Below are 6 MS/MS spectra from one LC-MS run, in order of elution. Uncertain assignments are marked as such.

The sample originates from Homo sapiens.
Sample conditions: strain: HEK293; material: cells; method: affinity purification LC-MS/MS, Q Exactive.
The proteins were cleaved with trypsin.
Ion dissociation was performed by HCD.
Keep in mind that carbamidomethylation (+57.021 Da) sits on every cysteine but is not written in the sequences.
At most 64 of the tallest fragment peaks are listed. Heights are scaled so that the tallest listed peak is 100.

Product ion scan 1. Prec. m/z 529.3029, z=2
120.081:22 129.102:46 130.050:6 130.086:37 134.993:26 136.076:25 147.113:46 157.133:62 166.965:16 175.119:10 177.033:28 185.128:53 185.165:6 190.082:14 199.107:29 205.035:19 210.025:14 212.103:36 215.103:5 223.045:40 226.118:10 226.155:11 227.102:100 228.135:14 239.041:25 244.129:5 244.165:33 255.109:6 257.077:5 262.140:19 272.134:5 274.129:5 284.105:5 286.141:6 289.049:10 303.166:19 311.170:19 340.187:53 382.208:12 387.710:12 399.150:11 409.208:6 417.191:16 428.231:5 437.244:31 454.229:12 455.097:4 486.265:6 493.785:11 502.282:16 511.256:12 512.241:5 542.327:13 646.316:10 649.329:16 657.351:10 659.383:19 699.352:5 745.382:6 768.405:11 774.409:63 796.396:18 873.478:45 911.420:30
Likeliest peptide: ALVDELNRK (firm, 99%)
Molecular formula: C45H80N14O15
Calculated mass: 1056.5928 Da
Mass error: -1.4 ppm
Intensity explained: 33%
Peak annotations: 147.113 = y1+ | 659.383 = y5+ | 774.409 = y6+ | 387.710 = y6++ | 873.478 = y7+ | 437.244 = y7++ | 493.785 = y8++ | 185.128 = b2+ | 129.102 = y1-H2O+ | 130.086 = y1-NH3+ | 157.133 = a2+

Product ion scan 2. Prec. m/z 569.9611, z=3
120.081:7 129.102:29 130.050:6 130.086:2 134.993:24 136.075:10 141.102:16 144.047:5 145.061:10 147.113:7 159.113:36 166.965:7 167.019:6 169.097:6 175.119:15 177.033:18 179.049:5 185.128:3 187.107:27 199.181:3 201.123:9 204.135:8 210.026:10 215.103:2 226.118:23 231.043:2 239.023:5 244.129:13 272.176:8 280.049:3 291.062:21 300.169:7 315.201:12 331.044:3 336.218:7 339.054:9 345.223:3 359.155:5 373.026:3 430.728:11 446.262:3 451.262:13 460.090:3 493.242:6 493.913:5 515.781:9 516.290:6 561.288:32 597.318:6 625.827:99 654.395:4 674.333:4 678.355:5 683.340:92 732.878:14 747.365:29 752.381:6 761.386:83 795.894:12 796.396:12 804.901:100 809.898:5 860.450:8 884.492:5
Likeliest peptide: VSGVDGYETEGIRGLR (firm, 99%)
Molecular formula: C72H118N22O26
Calculated mass: 1706.8588 Da
Mass error: +1.6 ppm
Intensity explained: 63%
Peak annotations: 175.119 = y1+ | 345.223 = y3+ | 336.218 = y6++ | 451.262 = y8++ | 515.781 = y9++ | 597.318 = y10++ | 625.827 = y11++ | 683.340 = y12++ | 732.878 = y13++ | 761.386 = y14++ | 804.901 = y15++ | 187.107 = b2+ | 244.129 = b3+ | 884.492 = y8-NH3+ | 674.333 = y12-H2O++ | 752.381 = y14-H2O++ | 795.894 = y15-H2O++ | 169.097 = b2-H2O+ | 226.118 = b3-H2O+ | 159.113 = a2+ | 145.061 = SG internal | 215.103 = VD internal | 359.155 = SGVD internal | 136.075 = imm. Y | 796.396 = y15-H2O++ isotope

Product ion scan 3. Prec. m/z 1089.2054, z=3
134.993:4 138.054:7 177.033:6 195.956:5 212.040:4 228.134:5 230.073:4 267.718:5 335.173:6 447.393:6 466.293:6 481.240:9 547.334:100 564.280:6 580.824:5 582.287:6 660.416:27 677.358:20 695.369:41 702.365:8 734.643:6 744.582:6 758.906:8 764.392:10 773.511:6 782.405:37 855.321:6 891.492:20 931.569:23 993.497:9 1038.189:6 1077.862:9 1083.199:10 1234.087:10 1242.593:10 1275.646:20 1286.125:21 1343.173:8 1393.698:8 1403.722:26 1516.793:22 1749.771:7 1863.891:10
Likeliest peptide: PGPTQTLSPNGENNNDIIQDNN(+0.98)GTIIPFRK (good, 85%); else another sequence or form (speculative, 15%)
Molecular formula: C139H221N41O50
Calculated mass: 3264.6011 Da
Mass error: -2.1 ppm
Intensity explained: 79%
Peak annotations: 547.334 = y4+ | 660.416 = y5+ | 773.511 = y6+ | 931.569 = y8+ | 466.293 = y8++ | 580.824 = y10++ | 1275.646 = y11+ | 1403.722 = y12+ | 702.365 = y12++ | 1516.793 = y13+ | 758.906 = y13++ | 1242.593 = y22++ | 1286.125 = y23++ | 481.240 = b5+ | 582.287 = b6+ | 695.369 = b7+ | 782.405 = b8+ | 993.497 = b10+ | 1749.771 = b17+ | 1234.087 = y22-NH3++ | 335.173 = b4-H2O+ | 564.280 = b6-H2O+ | 677.358 = b7-H2O+ | 764.392 = b8-H2O+ | 1083.199 = p-H2O+++

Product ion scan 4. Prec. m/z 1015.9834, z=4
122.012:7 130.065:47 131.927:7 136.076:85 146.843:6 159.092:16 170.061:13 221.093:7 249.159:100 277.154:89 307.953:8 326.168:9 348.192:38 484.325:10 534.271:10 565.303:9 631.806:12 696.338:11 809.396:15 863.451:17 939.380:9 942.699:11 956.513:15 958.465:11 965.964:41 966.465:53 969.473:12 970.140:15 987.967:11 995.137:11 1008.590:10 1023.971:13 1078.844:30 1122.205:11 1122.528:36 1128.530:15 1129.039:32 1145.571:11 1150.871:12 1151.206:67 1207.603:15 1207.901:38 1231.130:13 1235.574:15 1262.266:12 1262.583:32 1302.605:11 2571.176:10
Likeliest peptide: LYYGLSEGEAAGRPAGPDPLDPTDLN(+0.98)GAHFDPEVYLDK (tentative, 55%); else another sequence or form (tentative, 45%)
Peak annotations: 863.451 = y7+ | 1262.583 = y10+ | 631.806 = y10++ | 966.465 = y17++ | 1023.971 = y18++ | 1129.039 = y20++ | 1122.205 = y32+++ | 1151.206 = y33+++ | 1207.901 = y35+++ | 1262.266 = y36+++ | 277.154 = b2+ | 249.159 = a2+ | 221.093 = YG internal | 136.076 = imm. Y

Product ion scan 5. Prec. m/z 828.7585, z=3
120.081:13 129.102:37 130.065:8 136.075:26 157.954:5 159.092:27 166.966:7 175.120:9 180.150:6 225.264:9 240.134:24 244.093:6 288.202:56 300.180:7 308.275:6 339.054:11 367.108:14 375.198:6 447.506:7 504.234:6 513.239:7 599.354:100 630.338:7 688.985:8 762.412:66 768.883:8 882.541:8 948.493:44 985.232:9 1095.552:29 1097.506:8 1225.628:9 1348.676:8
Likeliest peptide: EKLDQLKQEFEFWYPVDLR as its M+1 isotope (good, 90%)
Molecular formula: C117H171N27O33
Calculated mass: 2482.2533 Da
Intensity explained: 69%
Peak annotations: 175.120 = y1+ | 288.202 = y2+ | 599.354 = y5+ | 300.180 = y5++ | 762.412 = y6+ | 948.493 = y7+ | 1095.552 = y8+ | 630.338 = b10++ | 240.134 = b2-H2O+ | 244.093 = DQ internal | 120.081 = imm. F | 136.075 = imm. Y | 159.092 = imm. W

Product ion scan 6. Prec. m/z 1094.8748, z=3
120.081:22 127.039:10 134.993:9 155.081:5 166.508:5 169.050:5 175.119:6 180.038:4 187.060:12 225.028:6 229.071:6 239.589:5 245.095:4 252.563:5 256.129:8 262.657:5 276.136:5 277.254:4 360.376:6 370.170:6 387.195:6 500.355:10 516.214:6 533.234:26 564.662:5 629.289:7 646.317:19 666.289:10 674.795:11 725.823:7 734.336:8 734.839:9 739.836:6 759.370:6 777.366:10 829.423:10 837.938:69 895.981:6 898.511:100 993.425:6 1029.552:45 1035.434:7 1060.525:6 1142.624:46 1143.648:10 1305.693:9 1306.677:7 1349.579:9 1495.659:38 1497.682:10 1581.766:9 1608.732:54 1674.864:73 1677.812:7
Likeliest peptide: SYNFHTGLDQQGFIPGTNYLMPWDIVIR (good, 90%)
Molecular formula: C152H220N38O42S
Calculated mass: 3281.5968 Da
Mass error: +1.8 ppm
Intensity explained: 71%
Peak annotations: 175.119 = y1+ | 500.355 = y4+ | 898.511 = y7+ | 1029.552 = y8+ | 1142.624 = y9+ | 1305.693 = y10+ | 1674.864 = y14+ | 837.938 = y14++ | 1035.434 = b9+ | 674.795 = b12++ | 1495.659 = b13+ | 1608.732 = b14+ | 829.423 = y14-NH3++ | 666.289 = b12-NH3++ | 155.081 = PG internal | 256.129 = PGT internal | 370.170 = PGTN internal | 533.234 = PGTNY internal | 646.317 = PGTNYL internal | 120.081 = imm. F